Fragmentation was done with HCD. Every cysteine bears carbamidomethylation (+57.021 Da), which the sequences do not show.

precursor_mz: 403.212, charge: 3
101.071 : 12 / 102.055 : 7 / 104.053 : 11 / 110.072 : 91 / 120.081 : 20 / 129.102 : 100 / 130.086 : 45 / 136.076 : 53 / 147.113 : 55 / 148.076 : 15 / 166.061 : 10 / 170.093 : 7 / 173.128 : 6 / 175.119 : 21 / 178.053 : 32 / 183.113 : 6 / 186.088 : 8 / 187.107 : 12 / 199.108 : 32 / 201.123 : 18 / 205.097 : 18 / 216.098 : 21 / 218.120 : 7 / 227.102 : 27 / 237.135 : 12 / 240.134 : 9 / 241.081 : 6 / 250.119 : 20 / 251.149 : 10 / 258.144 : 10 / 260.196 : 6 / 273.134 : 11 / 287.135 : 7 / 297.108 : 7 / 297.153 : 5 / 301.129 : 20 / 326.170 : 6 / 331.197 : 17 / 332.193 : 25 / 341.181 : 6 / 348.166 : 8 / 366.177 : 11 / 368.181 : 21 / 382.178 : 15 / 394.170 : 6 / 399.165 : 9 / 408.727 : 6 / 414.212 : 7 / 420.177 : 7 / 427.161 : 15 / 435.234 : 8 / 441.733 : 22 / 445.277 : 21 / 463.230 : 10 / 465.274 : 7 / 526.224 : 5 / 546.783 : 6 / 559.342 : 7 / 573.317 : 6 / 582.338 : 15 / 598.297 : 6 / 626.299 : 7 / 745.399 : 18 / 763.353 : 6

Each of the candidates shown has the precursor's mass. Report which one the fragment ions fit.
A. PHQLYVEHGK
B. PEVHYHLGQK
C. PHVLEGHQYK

B: PEVHYHLGQK.

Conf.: high, 99%
Assigned peaks:
- 101.071: imm(Q)
- 102.055: imm(E)
- 110.072: imm(H)
- 129.102: y(1)-H2O
- 130.086: y(1)-NH3
- 136.076: imm(Y)
- 147.113: y(1)
- 186.088: internal-GQ
- 199.108: a(2)
- 227.102: b(2)
- 237.135: internal-VH
- 251.149: internal-HL
- 258.144: y(2)-NH3
- 273.134: internal-HY-CO
- 301.129: internal-HY
- 326.170: b(3)
- 332.193: y(3)
- 348.166: internal-EVH-H2O
- 366.177: internal-EVH
- 382.178: b(6)++
- 414.212: internal-YHL
- 435.234: a(4)
- 441.733: y(7)++
- 445.277: y(4)
- 463.230: b(4)
- 546.783: y(9)-H2O++
- 582.338: y(5)
- 598.297: a(5)
- 626.299: b(5)
- 745.399: y(6)
- 763.353: b(6)